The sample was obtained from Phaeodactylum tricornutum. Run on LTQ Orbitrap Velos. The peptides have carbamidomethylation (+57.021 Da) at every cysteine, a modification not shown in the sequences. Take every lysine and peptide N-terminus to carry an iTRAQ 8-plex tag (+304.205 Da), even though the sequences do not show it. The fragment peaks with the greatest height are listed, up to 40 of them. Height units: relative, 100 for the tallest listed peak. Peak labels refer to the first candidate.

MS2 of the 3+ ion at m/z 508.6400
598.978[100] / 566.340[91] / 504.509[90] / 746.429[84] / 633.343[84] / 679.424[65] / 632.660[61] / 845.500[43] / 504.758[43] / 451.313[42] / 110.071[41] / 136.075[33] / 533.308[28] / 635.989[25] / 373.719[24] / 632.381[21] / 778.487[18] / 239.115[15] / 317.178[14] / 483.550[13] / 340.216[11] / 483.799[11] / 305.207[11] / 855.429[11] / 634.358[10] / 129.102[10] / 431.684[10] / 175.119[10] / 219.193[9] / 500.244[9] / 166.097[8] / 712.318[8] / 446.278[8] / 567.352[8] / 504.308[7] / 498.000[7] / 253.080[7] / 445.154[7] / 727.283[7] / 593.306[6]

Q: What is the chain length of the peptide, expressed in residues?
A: 9 amino acid residues.

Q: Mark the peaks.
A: 451.31 [y1 +K], 566.34 [y2 +D], 679.42 [y3 +L], 340.22 [y3++], 778.49 [y4 +V], 504.31 [b3 +GAA], 633.34 [b4 +E], 746.43 [b5 +I], 845.50 [b6 +V], 305.21 [whole tag], 567.35 [y2 iso1]

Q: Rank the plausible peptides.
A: GAAEIVLDK, 90%

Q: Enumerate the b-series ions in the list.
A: b3, b4, b5 and b6.

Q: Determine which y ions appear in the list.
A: y1, y2, y3 and y4.

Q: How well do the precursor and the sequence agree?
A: Error -13.0 ppm vs. calculated m/z 508.6466.